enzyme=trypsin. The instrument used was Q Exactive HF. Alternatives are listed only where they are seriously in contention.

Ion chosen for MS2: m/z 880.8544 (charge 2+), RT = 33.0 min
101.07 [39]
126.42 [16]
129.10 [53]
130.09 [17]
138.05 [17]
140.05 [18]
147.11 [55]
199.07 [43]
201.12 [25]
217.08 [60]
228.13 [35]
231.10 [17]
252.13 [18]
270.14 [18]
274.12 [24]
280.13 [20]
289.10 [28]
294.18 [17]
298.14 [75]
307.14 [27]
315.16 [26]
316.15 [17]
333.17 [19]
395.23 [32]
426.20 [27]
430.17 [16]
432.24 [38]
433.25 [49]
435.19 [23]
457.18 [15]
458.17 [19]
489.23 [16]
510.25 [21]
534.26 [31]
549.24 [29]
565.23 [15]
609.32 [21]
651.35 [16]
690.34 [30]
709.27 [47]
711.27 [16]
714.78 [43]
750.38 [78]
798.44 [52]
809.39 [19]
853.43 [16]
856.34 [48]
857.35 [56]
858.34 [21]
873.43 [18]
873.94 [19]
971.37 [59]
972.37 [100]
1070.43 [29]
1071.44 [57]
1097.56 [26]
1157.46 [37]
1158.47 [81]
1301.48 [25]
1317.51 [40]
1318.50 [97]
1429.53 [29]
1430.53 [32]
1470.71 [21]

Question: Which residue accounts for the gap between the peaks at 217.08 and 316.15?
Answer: The peaks are 99.07 apart, matching valine (V) with residue mass 99.07.

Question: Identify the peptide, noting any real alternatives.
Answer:
1. ESVQC(cam)SVDFC(cam)NQC(cam)K - confident, 99%

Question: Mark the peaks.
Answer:
imm. Q 101.07
y1-18 129.10
y1-17 130.09
y1 147.11
b2-18 199.07
b2 217.08
b3-18 298.14
y2 307.14
internal SVQ 315.16
b3 316.15
b4-18 426.20
y4 549.24
y5 709.27
y6 856.34
y7 971.37
y8 1070.43
y9 1157.46
y10 1317.51

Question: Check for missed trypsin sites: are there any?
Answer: Zero missed sites.

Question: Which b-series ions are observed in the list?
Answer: b2 and b3.

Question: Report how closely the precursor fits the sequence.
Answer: The expected m/z is 880.8555, making the error -1.2 ppm.